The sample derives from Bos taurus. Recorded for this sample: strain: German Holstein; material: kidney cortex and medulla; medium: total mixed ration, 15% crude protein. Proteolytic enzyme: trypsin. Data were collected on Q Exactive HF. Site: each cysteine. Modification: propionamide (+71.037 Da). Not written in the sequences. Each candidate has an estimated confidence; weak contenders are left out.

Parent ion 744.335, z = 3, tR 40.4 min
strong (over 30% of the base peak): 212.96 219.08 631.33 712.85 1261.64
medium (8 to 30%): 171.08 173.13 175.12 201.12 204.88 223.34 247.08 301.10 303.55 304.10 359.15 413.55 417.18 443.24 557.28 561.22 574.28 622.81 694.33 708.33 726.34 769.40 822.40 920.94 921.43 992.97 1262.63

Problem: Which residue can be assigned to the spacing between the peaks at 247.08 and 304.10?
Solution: The residue mass of glycine (G) is 57.02, which matches the gap of 57.02.

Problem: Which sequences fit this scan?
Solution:
1. DMGSCEIYPQTIQHNPNGR (prob. 99%)

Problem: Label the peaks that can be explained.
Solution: y1 175.12, a2 219.08, b2 247.08, b3 304.10, internal-CEI 417.18, y4 443.24, y5 557.28, y10-NH3++ 574.28, y11-NH3++ 622.81, y11++ 631.33, y6 694.33, y12++ 712.85, y13++ 769.40, y7 822.40, y15++ 920.94, y15++ iso1 921.43, y17++ 992.97, y11 1261.64

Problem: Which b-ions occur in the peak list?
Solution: b2 and b3.

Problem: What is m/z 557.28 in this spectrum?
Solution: Ion y5 is the peak at m/z 557.28: the last 5 residues (NPNGR), charge 1+.